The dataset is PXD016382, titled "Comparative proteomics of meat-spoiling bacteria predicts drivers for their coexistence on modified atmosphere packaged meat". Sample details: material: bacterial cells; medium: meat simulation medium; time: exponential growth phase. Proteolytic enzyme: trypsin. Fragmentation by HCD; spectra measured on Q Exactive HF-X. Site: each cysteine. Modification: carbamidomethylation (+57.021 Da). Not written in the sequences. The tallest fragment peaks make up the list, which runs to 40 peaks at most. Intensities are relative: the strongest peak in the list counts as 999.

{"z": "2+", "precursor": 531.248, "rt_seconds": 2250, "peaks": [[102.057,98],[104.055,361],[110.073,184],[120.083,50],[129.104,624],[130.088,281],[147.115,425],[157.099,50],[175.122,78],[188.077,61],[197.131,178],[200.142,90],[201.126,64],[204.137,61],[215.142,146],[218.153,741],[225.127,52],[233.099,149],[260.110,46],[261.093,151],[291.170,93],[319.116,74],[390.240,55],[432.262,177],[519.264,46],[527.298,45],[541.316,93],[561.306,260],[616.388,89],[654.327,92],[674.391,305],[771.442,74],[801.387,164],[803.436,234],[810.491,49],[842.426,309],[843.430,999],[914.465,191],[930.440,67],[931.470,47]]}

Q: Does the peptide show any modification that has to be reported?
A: No, none to report.

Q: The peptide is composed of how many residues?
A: A total of 8 residues.

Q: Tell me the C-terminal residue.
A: Arginine, written R.

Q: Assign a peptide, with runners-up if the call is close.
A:
  MEFSYQTR (confidence 98%)

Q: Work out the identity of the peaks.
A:
- 102.057: imm E
- 104.055: imm M
- 120.083: imm F
- 175.122: y1
- 233.099: a2
- 261.093: b2
- 654.327: y5
- 930.440: y7
Probably mixed in: AGMELEGTVR (2+), giving b3 260.110, y4 432.262, y5 561.306, y6 674.391, y7 803.436